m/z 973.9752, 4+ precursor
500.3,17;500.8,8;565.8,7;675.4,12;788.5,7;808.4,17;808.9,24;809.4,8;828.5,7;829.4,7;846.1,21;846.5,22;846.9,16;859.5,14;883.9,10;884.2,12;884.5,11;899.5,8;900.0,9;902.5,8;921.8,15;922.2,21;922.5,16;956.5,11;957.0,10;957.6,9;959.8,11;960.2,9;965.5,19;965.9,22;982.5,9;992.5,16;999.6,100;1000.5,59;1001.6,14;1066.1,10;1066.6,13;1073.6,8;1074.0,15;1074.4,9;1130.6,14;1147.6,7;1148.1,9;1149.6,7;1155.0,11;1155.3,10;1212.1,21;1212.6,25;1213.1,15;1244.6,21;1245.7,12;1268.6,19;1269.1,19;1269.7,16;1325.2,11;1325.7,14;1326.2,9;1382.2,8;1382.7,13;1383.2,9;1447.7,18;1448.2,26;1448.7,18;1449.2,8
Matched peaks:
675.4 → y5
788.5 → y6 +L
902.5 → y7 +N
999.6 → y8 +P
500.3 → y8++
1130.6 → y9 +M
565.8 → y9++
1244.6 → y10 +N
900.0 → b10++
957.0 → b11++ +N
992.5 → b12++ +A
1066.1 → b13++ +F
1147.6 → b14++ +Y
1212.1 → b15++ +E
1268.6 → b16++ +I
1325.7 → b17++ +L
1382.7 → b18++ +N
1447.7 → b19++ or y21-H2O++
1000.5 → y8 M+1
1245.7 → y10 M+1
Possible peptides:
#1 (+304.21)-ADNN(+0.98)FNK(+304.21)EQQNAFYEILNMPNLNEEQR, probability 0.15
#2 (+304.21)-ADN(+0.98)NFNK(+304.21)EQQNAFYEILNMPNLNEEQR, probability 0.15
#3 (+304.21)-ADNNFNK(+304.21)EQQN(+0.98)AFYEILNMPNLNEEQR, probability 0.15
#4 (+304.21)-ADNNFN(+0.98)K(+304.21)EQQNAFYEILNMPNLNEEQR, probability 0.15
Measured neutral mass: 3891.872 Da

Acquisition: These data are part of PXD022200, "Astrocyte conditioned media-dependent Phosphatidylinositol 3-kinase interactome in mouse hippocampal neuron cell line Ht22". Sample: Mus musculus. The study asks which proteins bind neuronal PI3K in response to astrocyte-secreted signals. The sample: strain: Ht22; material: cells; extract: PI3K p85 immunoprecipitate; mixed channels: astrocyte conditioned media x3, cell-free media x3, blocking-peptide negative control. Protease: trypsin. Data were collected with CID fragmentation on Orbitrap Fusion. Fragments were measured at unit resolution, so match them within 0.5 m/z.